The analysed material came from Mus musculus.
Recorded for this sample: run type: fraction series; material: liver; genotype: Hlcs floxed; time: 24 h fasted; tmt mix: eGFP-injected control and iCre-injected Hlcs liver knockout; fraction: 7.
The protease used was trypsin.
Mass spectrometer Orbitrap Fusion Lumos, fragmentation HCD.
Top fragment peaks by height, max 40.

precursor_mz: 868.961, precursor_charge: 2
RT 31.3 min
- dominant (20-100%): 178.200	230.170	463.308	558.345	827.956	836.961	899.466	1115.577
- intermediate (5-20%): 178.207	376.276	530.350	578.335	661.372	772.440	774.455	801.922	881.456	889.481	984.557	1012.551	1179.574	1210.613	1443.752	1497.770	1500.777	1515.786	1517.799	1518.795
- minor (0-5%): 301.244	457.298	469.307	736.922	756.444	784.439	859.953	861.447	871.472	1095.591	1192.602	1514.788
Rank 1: EAK[+229.1629]PEDLM[+15.9949]DSK[+229.1629] (confidence 0.99)
Mods: a TMT 6/10/11-plex tag on K3, oxidation on M8 and a TMT 6/10/11-plex tag on K11
Explained intensity: 70%
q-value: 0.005
Source protein: Vesicle-associated membrane protein-associated protein B (Vapb, Q9QY76)
Residues: 108-118
Neutral mass: 1735.907 Da
Order not fixed by the main ion series: E1-K3, P4-E5
Assignments: precursor-CH4SO^2 = 836.961, y8-CH4SO = 1115.577, y2 = 463.308, intact tag = 230.170, b3 = 558.345, b6 = 899.466, y5-CH4SO = 774.455, b9-CH4SO = 1210.613, a3 = 530.350, y4-CH4SO = 661.372, b6-H2O = 881.456, y6-CH4SO = 889.481, y1 = 376.276, y8 = 1179.574, y3 = 578.335, a7 = 984.557, b7 = 1012.551, b5 = 784.439, a6 = 871.472, a5 = 756.444, precursor-H2O^2 = 859.953, b8-CH4SO = 1095.591